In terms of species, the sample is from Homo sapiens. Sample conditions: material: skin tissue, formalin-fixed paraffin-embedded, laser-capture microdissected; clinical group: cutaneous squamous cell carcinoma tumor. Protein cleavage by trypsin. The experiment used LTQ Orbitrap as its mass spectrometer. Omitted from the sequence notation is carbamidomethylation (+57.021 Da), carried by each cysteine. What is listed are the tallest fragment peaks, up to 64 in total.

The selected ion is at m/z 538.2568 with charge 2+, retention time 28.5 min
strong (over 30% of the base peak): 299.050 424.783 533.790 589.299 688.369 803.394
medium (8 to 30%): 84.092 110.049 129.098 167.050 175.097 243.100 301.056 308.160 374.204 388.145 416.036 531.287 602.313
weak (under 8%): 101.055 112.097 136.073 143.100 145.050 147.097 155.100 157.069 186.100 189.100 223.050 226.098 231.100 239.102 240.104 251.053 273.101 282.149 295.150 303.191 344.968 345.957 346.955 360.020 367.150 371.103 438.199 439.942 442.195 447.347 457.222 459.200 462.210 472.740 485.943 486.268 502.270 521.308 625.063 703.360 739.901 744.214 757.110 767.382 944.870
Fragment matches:
b4	388.145
y8-H2O++	457.222
y4	502.270
y5	589.299
y6	688.369
y7	803.394
Best hit: SGQDVSQAQR
How sure: highly likely
Modifications: none
Elemental formula: C41H70N16O18
Calculated mass: 1074.5054 Da
Mass error: -5.9 ppm
Bonds covered: 4 of 9
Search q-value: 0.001
Observed mass: 1074.499 Da
Order not shown by the fragments: S1-Q3, Q7-R10